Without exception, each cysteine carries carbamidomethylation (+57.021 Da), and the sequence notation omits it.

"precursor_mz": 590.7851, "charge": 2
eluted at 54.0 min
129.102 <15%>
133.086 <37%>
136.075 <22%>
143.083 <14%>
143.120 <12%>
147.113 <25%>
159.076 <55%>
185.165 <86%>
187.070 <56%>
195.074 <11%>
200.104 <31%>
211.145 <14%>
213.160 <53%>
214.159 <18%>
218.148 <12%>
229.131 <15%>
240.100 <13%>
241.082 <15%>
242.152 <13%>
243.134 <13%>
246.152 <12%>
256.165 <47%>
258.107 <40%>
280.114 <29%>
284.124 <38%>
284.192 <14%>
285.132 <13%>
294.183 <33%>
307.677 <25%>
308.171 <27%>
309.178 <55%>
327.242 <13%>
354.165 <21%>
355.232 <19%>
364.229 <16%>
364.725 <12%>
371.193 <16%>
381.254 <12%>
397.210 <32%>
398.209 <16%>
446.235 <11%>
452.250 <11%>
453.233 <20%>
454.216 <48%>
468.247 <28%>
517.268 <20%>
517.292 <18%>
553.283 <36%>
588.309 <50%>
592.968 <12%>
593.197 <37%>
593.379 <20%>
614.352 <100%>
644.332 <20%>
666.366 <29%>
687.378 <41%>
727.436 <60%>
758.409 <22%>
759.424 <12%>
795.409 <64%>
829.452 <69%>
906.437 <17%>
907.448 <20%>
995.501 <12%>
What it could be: {"DAAQELVCFK": "99%"}
Mods: only the fixed ones | Calculated monoisotopic mass: 1179.5594 Da | Error: -3.2 ppm | Backbone bonds with an ion: 8 of 9 | Protein: Uncharacterized protein (CHLRE_03g197350v5, A0A2K3DYR4) | Taxon: Chlamydomonas reinhardtii
Assigned peaks: 129.10 (y1-H2O+), 147.11 (y1+), 159.08 (a2+), 187.07 (b2+), 240.10 (b3-H2O+), 258.11 (b3+), 294.18 (y2+), 371.19 (int(QEL)), 398.21 (y6++), 453.23 (y7-H2O++), 454.22 (y3+), 553.28 (y4+), 666.37 (y5+), 795.41 (y6+), 906.44 (y7-NH3+)

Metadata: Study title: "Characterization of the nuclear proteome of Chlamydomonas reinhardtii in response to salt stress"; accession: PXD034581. The sample material stems from Chlamydomonas reinhardtii. The sample: strain: CC-503 cw92 mt+; material: cells; extract: nuclear proteins; medium: TAP medium; time: 24 h. enzyme=trypsin. The peptides were measured on maXis.